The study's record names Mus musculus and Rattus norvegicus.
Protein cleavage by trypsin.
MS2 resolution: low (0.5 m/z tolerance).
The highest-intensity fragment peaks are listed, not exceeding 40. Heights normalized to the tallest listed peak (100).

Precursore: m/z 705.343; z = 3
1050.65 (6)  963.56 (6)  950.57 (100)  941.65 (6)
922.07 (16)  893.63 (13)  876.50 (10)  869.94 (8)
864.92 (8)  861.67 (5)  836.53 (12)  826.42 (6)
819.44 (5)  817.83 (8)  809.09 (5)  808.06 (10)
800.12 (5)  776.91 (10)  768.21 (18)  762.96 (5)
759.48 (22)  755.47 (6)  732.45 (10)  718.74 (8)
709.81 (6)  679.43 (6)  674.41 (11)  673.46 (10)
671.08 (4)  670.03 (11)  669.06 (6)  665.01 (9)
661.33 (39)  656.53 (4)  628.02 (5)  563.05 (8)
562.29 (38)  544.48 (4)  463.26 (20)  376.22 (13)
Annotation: {"376.22": "y4", "463.26": "y5", "562.29": "y6", "661.33": "y7", "732.45": "y8", "819.44": "y9", "876.50": "y10", "963.56": "y11", "1050.65": "y12", "808.06": "y17^2+", "836.53": "y18^2+", "864.92": "y19^2+", "893.63": "y20^2+", "922.07": "y21^2+", "950.57": "y22^2+", "776.91": "b18^2+", "826.42": "b19^2+", "869.94": "b20^2+", "941.65": "y22-H2O^2+"}
Sequence: GR[+0.9840]GGGGGGFRGFSSGSAVVSGGSR, 90%
Modifications: citrullination on R2
Explained intensity: 67%
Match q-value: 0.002
Protein: Keratin, type II cytoskeletal 2 epidermal (KRT2, P35908)
Taxon: Homo sapiens
Precursor neutral mass: 2113.007 Da